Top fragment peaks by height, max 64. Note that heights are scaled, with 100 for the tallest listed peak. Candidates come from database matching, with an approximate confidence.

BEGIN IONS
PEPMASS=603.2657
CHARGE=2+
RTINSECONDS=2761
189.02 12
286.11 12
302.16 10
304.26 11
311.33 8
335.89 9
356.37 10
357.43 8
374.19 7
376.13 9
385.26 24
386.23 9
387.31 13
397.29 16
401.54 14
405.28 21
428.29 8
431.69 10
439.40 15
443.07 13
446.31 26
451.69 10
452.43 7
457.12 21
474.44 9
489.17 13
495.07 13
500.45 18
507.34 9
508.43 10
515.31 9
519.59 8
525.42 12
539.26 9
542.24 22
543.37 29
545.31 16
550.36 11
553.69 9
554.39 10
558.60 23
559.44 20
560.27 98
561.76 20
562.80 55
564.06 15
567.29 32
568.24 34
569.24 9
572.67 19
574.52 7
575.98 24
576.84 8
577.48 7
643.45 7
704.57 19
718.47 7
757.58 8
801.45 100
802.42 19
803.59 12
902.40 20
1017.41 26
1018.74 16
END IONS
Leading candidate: TSDTPEEAAER
Certainty: 0.99
Also possible: none found
PTMs: none; Monoisotopic mass: 1204.5208 Da; Cleavages seen: 4 of 10; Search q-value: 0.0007
Peak assignments: 189.02 -> b2, 286.11 -> b3-H2O, 304.26 -> y2 or b3, 387.31 -> b4-H2O, 401.54 -> y7++, 405.28 -> b4, 428.29 -> y4-H2O, 446.31 -> y4, 704.57 -> y6, 801.45 -> y7, 802.42 -> y7 M+1, 902.40 -> y8 or b9, 1017.41 -> y9

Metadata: The study's record names Triticum aestivum and [Pennisetum] glaucum subsp. monodii. Sample details: extract: total protein, SDS-PAGE pre-fractionated, in-gel tryptic digest. The proteins had been digested by trypsin. The spectra come from LTQ Orbitrap Elite, and fragmentation was by CID. Fragments were measured at unit resolution, so match them within 0.5 m/z.